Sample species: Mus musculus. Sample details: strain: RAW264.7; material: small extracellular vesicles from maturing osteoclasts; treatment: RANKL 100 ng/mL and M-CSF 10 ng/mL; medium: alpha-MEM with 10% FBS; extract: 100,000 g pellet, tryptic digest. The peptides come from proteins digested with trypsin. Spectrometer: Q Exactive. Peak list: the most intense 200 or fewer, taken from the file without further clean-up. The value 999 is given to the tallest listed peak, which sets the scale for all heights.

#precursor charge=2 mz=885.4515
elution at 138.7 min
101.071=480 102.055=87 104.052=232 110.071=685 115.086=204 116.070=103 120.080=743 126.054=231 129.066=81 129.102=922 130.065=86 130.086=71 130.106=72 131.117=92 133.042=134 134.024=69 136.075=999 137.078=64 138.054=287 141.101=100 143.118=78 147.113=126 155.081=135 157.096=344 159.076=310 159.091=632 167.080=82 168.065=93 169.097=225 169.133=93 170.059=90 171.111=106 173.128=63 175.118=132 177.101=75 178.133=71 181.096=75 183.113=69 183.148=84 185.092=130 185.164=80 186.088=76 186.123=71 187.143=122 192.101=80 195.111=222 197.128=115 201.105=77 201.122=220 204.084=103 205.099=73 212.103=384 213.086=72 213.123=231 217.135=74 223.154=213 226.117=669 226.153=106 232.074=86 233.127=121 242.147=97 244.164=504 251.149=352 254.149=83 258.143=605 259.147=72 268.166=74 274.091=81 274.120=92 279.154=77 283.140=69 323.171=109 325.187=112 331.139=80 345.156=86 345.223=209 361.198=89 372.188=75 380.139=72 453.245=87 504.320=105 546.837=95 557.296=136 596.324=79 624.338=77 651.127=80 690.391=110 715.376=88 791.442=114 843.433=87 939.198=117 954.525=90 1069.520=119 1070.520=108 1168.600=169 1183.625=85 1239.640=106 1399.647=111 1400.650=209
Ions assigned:
m/z 147.113: y1
m/z 504.320: y4
m/z 690.391: y5
m/z 791.442: y6
m/z 1069.520: y8
m/z 1168.600: y9
m/z 1239.640: y10
m/z 1399.647: y11
m/z 159.076: b2
m/z 258.143: b3
m/z 129.102: y1-H2O
m/z 130.086: y1-NH3
m/z 331.139: int C(+57.02)AV
m/z 345.156: int IC(+57.02)A
m/z 104.052: immonium M
m/z 133.042: immonium C(cam)
m/z 136.075: immonium Y
m/z 159.091: immonium W
m/z 130.106: y1-H2O isotope
m/z 137.078: immonium Y isotope
m/z 259.147: b3 isotope
m/z 1070.520: y8 isotope
What it could be:
* TGVIC(+57.02)AVDYTWMLLK (confidence 0.99)
Modifications: carbamidomethylation on C5 | Formula: C81H128N18O22S2 | Calculated monoisotopic mass: 1768.8892 Da | Error: -0.4 ppm | Cleavages seen: 10 of 14 | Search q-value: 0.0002 | Protein: Tyrosine-protein phosphatase non-receptor type 22 (Ptpn22, P29352) | Protein positions: 234-248 | Organism: Mus musculus | Residues whose order the peaks leave open: T1-G2, D8-Y9, M12-L14